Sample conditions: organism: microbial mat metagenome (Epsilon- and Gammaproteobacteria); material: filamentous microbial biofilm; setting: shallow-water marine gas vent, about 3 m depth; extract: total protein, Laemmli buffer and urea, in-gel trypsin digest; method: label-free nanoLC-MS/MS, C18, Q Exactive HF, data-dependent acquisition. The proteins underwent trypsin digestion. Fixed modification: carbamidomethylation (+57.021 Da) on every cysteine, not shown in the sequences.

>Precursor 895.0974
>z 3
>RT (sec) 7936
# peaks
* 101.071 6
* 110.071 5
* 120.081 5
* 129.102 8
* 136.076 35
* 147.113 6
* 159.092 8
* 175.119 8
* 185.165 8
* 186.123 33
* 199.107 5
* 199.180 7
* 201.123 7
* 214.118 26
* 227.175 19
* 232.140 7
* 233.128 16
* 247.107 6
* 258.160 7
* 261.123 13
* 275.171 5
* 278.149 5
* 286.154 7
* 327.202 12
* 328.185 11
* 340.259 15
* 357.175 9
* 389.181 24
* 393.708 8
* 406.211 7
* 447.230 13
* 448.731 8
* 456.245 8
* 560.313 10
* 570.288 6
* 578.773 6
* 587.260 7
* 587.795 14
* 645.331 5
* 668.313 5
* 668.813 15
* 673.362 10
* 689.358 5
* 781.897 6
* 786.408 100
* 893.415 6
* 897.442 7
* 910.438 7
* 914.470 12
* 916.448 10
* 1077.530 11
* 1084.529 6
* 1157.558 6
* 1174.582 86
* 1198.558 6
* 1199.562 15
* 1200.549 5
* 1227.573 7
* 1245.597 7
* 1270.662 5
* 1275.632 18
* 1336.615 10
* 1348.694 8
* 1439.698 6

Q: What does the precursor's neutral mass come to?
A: Mass (neutral) 2682.270 Da, computed as (m/z − 1.00728) × 3.

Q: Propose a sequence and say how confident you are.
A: NVLENPGWYTAYTPYQPEISQGR (99%)

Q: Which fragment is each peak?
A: [(101.071, "imm(Q)"), (136.076, "imm(Y)"), (159.092, "imm(W)"), (175.119, "y1"), (186.123, "a2"), (199.107, "internal TP"), (201.123, "internal IS"), (214.118, "b2"), (232.140, "y2"), (233.128, "internal PY-CO"), (261.123, "internal PY"), (327.202, "b3"), (357.175, "internal LEN"), (389.181, "internal PYQ"), (393.708, "y7²⁺"), (447.230, "y4"), (448.731, "y8-H2O²⁺"), (456.245, "b4"), (560.313, "y5"), (570.288, "b5"), (587.795, "y10²⁺"), (689.358, "y6"), (786.408, "y7"), (893.415, "b8-NH3"), (897.442, "y8-NH3"), (910.438, "b8"), (914.470, "y8"), (1077.530, "y9"), (1157.558, "y10-NH3"), (1174.582, "y10"), (1227.573, "b11-H2O"), (1245.597, "b11"), (1275.632, "y11")]

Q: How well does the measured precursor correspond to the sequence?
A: The calculated m/z equals 895.0978; accordingly, the error equals -0.4 ppm.

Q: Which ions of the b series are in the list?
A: b2, b3, b4, b5, b8 and b11.

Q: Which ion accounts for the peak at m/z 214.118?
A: At m/z 214.118 the ion is b2, which denotes the first 2 residues (NV), charge 1+.